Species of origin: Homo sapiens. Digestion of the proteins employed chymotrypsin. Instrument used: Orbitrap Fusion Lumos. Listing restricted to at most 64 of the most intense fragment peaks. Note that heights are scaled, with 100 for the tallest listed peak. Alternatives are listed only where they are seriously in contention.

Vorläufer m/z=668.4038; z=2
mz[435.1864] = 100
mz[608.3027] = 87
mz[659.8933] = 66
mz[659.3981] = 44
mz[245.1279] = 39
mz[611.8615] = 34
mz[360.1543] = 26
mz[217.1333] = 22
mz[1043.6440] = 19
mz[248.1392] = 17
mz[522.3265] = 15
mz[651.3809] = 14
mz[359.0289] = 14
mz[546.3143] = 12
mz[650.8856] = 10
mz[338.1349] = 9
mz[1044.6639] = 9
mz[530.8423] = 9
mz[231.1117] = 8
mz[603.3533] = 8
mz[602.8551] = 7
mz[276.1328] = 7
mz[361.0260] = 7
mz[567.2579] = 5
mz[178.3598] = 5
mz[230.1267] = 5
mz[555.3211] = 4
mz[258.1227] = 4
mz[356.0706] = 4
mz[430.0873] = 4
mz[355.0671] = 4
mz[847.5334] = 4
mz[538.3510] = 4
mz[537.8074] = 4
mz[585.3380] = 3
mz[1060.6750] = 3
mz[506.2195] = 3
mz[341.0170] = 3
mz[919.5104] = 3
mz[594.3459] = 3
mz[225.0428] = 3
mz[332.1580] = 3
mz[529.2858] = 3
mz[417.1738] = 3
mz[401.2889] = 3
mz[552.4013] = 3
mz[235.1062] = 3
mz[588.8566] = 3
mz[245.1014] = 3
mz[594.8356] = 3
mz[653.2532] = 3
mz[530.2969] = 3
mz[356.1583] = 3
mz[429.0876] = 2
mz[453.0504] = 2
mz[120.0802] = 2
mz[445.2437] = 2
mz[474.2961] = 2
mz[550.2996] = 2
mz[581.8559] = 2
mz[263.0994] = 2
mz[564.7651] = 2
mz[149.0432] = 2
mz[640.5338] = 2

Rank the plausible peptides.
QFPVGRIHRLL, probability 0.99

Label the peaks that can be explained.
401.2889 [y3 +RLL], 538.3510 [y4 +H], 1060.6750 [y9], 530.8423 [y9++], 276.1328 [b2 +QF], 529.2858 [b5 +PVG], 546.3143 [b9++], 602.8551 [b10++ +L], 847.5334 [y7-NH3], 1043.6440 [y9-NH3], 522.3265 [y9-NH3++], 258.1227 [b2-H2O], 356.1583 [b3-NH3], 537.8074 [b9-NH3++], 594.3459 [b10-NH3++], 248.1392 [a2], 659.3981 [precursor-H2O++], 659.8933 [precursor-NH3++], 120.0802 [imm. F], 603.3533 [b10++ iso1]

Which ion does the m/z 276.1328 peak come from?
Peak m/z 276.1328 -> b2: the first 2 residues (QF), charge 1+.

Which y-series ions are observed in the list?
y3, y4 and y9.

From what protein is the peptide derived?
Histone H2A type 1-A (H2AC1, Q96QV6), residues 25 to 35.